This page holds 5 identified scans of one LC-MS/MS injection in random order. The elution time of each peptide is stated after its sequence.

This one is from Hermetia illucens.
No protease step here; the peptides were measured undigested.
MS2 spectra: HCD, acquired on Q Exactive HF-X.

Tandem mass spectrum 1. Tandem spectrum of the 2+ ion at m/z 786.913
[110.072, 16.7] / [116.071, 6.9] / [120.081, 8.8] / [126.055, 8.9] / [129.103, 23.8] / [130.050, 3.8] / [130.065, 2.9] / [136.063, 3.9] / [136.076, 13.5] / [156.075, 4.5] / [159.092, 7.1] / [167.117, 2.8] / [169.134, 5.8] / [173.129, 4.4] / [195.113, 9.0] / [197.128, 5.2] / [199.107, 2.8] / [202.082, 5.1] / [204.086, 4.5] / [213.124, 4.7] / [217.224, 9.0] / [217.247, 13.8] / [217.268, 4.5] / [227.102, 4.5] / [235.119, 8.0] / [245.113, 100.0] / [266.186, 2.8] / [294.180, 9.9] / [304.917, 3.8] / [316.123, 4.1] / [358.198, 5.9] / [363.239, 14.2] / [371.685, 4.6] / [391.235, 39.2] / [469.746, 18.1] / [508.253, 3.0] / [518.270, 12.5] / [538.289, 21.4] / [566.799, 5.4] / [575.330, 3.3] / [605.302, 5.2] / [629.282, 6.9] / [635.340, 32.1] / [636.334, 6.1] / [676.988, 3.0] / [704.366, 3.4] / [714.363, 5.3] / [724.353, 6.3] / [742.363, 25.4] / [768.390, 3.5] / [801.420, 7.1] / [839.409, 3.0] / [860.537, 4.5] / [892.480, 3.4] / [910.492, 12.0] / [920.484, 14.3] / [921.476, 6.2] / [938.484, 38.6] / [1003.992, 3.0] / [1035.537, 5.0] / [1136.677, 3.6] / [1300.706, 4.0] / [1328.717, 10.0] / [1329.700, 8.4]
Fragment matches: 245.113 = y2+ | 538.289 = y5+ | 635.340 = y6+ | 235.119 = b2+ | 629.282 = b6+ | 742.363 = b7+ | 371.685 = b7++ | 839.409 = b8+ | 938.484 = b9+ | 469.746 = b9++ | 1035.537 = b10+ | 518.270 = b10++ | 566.799 = b11++ | 1328.717 = b13+ | 130.050 = y1-H2O+ | 227.102 = y2-H2O+ | 724.353 = b7-H2O+ | 910.492 = a9+ | 167.117 = internal PP-CO | 169.134 = internal PV-CO | 195.113 = internal PP | 197.128 = internal PV | 294.180 = internal PVP | 391.235 = internal PVPP | 605.302 = internal PEGAHL | 110.072 = imm H
Best hit: HPEGAHLPVPPPVPE, 0.99
Elution time: 47.7 minutes

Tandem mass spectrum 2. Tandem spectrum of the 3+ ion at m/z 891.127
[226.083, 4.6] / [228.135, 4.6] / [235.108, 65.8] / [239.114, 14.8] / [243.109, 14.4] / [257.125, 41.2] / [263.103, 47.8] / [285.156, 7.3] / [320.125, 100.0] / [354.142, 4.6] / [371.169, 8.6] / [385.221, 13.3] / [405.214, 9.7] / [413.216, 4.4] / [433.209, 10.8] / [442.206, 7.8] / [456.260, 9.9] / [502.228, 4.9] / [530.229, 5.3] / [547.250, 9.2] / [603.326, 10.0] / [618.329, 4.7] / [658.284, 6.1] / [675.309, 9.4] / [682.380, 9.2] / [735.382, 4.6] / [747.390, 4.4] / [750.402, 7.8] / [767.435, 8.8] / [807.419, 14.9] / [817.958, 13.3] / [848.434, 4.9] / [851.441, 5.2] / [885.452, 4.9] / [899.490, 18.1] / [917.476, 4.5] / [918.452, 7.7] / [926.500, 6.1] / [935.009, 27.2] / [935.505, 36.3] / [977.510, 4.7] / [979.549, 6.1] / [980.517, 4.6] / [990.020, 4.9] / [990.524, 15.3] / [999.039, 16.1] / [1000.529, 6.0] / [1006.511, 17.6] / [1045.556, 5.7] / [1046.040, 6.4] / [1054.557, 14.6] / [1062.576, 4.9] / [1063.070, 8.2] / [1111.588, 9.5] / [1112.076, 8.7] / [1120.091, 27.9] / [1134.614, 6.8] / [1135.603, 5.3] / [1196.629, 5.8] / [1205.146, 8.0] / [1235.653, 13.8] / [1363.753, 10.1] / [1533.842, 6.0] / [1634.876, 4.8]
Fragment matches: 257.125 = y2+ | 385.221 = y3+ | 456.260 = y4+ | 603.326 = y5+ | 750.402 = y6+ | 807.419 = y7+ | 1006.511 = y9+ | 1134.614 = y10+ | 1235.653 = y11+ | 618.329 = y11++ | 1363.753 = y12+ | 682.380 = y12++ | 1533.842 = y14+ | 767.435 = y14++ | 817.958 = y15++ | 899.490 = y16++ | 935.009 = y17++ | 999.039 = y18++ | 1063.070 = y19++ | 1120.091 = y20++ | 1205.146 = y22++ | 263.103 = b2+ | 320.125 = b3+ | 433.209 = b4+ | 547.250 = b5+ | 675.309 = b6+ | 239.114 = y2-H2O+ | 917.476 = y8-H2O+ | 918.452 = y8-NH3+ | 926.500 = y17-NH3++ | 990.020 = y18-H2O++ | 990.524 = y18-NH3++ | 1054.557 = y19-NH3++ | 1111.588 = y20-NH3++ | 1196.629 = y22-NH3++ | 530.229 = b5-NH3+ | 658.284 = b6-NH3+ | 235.108 = a2+ | 405.214 = a4+ | 885.452 = precursor-NH3+++ | 228.135 = internal LN | 243.109 = internal NQ | 285.156 = internal GLN | 371.169 = internal NQQ | 413.216 = internal GLNQ | 442.206 = internal NQQA | 935.505 = y17++ iso1
Best hit: DFGLNQQAYTGIKTKAQGFFAKTH, 0.99
Elution time: 57.5 minutes

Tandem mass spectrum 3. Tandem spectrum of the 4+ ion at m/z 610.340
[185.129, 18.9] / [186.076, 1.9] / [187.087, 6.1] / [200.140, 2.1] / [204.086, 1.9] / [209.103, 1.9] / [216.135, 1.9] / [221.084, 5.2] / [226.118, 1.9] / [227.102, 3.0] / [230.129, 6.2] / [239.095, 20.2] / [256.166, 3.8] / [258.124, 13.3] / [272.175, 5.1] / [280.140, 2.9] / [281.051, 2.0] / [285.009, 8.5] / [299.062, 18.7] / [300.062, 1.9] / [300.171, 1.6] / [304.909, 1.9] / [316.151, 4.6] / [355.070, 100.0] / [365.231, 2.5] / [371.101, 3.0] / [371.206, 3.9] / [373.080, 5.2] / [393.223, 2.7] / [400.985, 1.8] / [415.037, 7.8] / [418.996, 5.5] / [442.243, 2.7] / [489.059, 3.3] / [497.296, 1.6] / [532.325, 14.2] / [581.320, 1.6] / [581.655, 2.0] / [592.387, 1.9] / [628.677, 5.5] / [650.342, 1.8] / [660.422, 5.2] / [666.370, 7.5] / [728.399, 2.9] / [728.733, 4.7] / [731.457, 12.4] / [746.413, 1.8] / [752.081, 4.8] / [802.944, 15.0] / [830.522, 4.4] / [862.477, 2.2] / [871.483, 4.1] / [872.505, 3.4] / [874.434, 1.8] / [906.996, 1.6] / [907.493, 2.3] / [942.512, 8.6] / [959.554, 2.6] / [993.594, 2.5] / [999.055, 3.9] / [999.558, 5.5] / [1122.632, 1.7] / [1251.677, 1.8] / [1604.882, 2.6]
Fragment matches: 532.325 = y4+ | 660.422 = y5+ | 731.457 = y6+ | 830.522 = y7+ | 993.594 = y8+ | 497.296 = y8++ | 1122.632 = y9+ | 1251.677 = y10+ | 1604.882 = y13+ | 802.944 = y13++ | 871.483 = y14++ | 581.320 = y14+++ | 906.996 = y15++ | 942.512 = y16++ | 628.677 = y16+++ | 999.055 = y17++ | 666.370 = y17+++ | 728.399 = y18+++ | 752.081 = y19+++ | 185.129 = b2+ | 256.166 = b3+ | 442.243 = b4+ | 862.477 = y14-H2O++ | 650.342 = b12-NH3++ | 280.140 = internal AAH | 371.206 = internal LAW | 393.223 = internal IAAH | 581.655 = y14+++ iso1 | 728.733 = y18+++ iso1 | 907.493 = y15++ iso1 | 999.558 = y17++ iso1
Best hit: ALAWIAAHPQKEEYVAKPLRF, 0.99
Elution time: 53.3 minutes

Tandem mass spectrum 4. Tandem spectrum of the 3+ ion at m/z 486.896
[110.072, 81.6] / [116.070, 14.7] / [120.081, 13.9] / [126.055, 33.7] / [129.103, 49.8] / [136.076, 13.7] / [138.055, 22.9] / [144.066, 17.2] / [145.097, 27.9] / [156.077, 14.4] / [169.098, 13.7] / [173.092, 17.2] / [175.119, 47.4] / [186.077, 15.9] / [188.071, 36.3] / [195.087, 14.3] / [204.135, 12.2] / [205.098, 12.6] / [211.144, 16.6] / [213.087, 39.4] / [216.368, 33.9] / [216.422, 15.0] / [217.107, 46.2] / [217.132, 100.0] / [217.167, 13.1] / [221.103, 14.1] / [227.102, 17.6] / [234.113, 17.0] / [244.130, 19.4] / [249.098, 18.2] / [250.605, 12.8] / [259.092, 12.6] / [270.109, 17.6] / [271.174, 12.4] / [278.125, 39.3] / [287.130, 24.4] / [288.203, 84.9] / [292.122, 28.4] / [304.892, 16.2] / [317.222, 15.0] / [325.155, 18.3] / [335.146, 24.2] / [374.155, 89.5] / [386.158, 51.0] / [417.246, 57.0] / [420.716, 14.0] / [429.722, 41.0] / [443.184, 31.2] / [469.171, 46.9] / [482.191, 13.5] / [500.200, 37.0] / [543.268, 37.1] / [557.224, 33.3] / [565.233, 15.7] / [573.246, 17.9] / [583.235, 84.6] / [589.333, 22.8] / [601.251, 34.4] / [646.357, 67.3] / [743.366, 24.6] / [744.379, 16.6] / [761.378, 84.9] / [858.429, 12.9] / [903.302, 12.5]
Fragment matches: 175.119 = y1+ | 288.203 = y2+ | 417.246 = y3+ | 589.333 = y5+ | 646.357 = y6+ | 761.378 = y7+ | 858.429 = y8+ | 429.722 = y8++ | 249.098 = b2+ | 386.158 = b3+ | 443.184 = b4+ | 500.200 = b5+ | 250.605 = b5++ | 601.251 = b6+ | 271.174 = y2-NH3+ | 743.366 = y7-H2O+ | 420.716 = y8-H2O++ | 213.087 = b4-H2O++ | 482.191 = b5-H2O+ | 583.235 = b6-H2O+ | 292.122 = b6-H2O++ | 221.103 = a2+ | 145.097 = internal TA-CO | 173.092 = internal TA | 195.087 = internal HG | 270.109 = internal PDG | 110.072 = imm H
Best hit: (pyro)-QHHGGTPDGTAEIR, 0.99
Elution time: 12.3 minutes

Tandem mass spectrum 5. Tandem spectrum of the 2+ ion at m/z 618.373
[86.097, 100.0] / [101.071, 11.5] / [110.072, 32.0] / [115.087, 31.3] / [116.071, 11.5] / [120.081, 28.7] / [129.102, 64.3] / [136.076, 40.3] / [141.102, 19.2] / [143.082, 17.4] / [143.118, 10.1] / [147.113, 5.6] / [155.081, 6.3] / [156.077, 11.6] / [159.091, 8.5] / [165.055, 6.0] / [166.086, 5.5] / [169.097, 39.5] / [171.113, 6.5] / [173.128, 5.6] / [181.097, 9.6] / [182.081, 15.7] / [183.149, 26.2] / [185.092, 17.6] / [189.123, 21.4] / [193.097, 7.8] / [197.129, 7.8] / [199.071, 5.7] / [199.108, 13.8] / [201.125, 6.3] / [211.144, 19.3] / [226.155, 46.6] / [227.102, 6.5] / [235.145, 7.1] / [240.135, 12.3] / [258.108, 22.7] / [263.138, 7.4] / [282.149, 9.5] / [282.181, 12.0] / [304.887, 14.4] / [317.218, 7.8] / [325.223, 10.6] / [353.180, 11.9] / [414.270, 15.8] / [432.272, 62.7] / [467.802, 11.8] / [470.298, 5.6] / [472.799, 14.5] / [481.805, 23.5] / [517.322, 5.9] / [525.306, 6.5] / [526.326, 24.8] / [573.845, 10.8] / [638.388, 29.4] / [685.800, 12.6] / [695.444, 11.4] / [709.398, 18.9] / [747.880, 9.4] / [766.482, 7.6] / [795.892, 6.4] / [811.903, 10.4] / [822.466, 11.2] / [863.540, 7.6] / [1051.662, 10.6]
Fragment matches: 189.123 = y2+ | 317.218 = y3+ | 414.270 = y4+ | 1051.662 = y10+ | 526.326 = y10++ | 185.092 = b2+ | 282.149 = b3+ | 353.180 = b4+ | 709.398 = b7+ | 822.466 = b8+ | 573.845 = b11++ | 171.113 = y2-H2O+ | 517.322 = y10-H2O++ | 240.135 = internal APA | 282.181 = internal PAL | 325.223 = internal PKV | 470.298 = internal LKDL | 525.306 = internal PALKD | 638.388 = internal PALKDL | 86.097 = imm L/I
Best hit: (ac)-AAPALKDLPKVA, 0.99
Elution time: 60.5 minutes